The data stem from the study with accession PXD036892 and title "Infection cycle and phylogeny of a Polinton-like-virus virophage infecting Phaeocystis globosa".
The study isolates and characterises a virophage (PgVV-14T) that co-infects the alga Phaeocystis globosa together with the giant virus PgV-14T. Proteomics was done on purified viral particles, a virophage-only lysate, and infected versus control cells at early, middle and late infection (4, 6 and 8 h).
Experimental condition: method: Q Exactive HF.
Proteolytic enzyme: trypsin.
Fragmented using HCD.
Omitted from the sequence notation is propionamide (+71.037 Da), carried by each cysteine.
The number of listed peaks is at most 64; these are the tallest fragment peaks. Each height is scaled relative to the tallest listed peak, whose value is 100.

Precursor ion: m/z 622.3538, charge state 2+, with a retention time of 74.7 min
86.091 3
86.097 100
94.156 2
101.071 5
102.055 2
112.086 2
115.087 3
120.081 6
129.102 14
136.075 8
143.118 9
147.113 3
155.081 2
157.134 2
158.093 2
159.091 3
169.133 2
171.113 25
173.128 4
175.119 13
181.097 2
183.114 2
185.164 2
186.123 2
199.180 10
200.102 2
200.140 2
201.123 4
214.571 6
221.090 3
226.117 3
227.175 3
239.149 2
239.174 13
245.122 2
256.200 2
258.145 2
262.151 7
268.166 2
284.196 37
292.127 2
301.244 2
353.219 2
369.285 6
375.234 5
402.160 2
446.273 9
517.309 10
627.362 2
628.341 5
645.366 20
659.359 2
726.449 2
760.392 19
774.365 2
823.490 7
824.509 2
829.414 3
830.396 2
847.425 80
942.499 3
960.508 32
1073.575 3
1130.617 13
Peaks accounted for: 86.097 immonium L/I, 101.071 immonium Q, 112.086 immonium R-NH3, 143.118 a2, 158.093 y1-NH3, 171.113 b2, 173.128 int LS-CO, 175.119 y1, 183.114 int LS-H2O, 199.180 int LL-CO, 200.102 int QA, 201.123 int LS, 227.175 int LL, 245.122 y2-NH3, 256.200 a3, 262.151 y2, 284.196 b3, 375.234 y3, 402.160 int SDQA, 446.273 y4, 517.309 y5, 627.362 y6-H2O, 628.341 y6-NH3, 645.366 y6, 760.392 y7, 829.414 y8-H2O, 830.396 y8-NH3, 847.425 y8, 942.499 y9-H2O, 960.508 y9, 1130.617 y11
Best candidate: IGLLSDQAALSR
Estimated confidence: 0.99
Formula: C53H94N16O18
Calculated mass: 1242.6932 Da
Mass error: -0.1 ppm
Intensity explained: 79%
Bonds covered: 11 of 11